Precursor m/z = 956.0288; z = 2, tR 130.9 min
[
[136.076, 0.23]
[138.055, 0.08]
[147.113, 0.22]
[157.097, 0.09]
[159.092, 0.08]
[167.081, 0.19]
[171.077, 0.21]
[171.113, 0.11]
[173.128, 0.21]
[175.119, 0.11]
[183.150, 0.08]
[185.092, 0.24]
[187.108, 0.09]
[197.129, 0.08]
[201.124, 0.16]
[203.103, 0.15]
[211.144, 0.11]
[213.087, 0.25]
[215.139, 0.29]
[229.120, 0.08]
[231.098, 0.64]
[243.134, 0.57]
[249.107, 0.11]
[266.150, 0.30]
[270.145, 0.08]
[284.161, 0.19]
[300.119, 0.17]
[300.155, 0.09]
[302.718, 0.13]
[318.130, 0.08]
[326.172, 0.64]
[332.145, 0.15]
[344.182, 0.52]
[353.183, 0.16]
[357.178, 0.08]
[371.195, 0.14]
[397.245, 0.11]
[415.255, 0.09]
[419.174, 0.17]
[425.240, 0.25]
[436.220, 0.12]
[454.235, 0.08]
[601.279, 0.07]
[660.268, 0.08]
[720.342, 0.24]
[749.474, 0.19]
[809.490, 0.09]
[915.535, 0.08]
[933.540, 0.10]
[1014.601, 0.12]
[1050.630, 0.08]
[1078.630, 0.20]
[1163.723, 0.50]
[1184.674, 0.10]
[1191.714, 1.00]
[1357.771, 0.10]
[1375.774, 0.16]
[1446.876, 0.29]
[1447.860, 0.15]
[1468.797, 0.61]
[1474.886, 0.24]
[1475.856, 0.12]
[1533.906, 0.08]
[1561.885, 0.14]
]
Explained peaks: 249.107 -> y2, 720.342 -> y7, 1468.797 -> y14, 243.134 -> b2, 344.182 -> b3, 809.490 -> b7, 1078.630 -> b10, 1191.714 -> b11, 1375.774 -> b13, 1474.886 -> b14, 1561.885 -> b15, 231.098 -> y2-H2O, 332.145 -> y3-H2O, 419.174 -> y4-H2O, 326.172 -> b3-H2O, 425.240 -> b4-H2O, 1357.771 -> b13-H2O, 215.139 -> a2, 1050.630 -> a10, 1163.723 -> a11, 1446.876 -> a14, 1533.906 -> a15, 157.097 -> int PS-CO, 167.081 -> int PS-H2O, 173.128 -> int TV-CO, 183.150 -> int PL-CO, 185.092 -> int PS, 187.108 -> int SV, 197.129 -> int VP, 201.124 -> int TV, 211.144 -> int PL, 266.150 -> int PSV-H2O, 270.145 -> int PTA, 284.161 -> int PSV, 300.119 -> int STE-H2O, 318.130 -> int STE, 371.195 -> int PSVS, 397.245 -> int LPSV, 601.279 -> int PSVSTE
Top candidate: LETVPLRPTALPSVSTET
Chance of being right: 0.99
Could also be: -
Formula: C84H143N21O29
Calculated mass: 1910.0361 Da
Bonds covered: 10 of 17
Protein match: ZZ-type domain-containing protein (sqst-1, Q22436)
Protein positions: 91-108
Neutral mass: 1910.043 Da

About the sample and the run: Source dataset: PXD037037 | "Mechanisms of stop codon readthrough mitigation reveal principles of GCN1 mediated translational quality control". The study's record names Caenorhabditis elegans and Homo sapiens. Enzyme: trypsin. How were the spectra acquired? On Q Exactive HF, using HCD.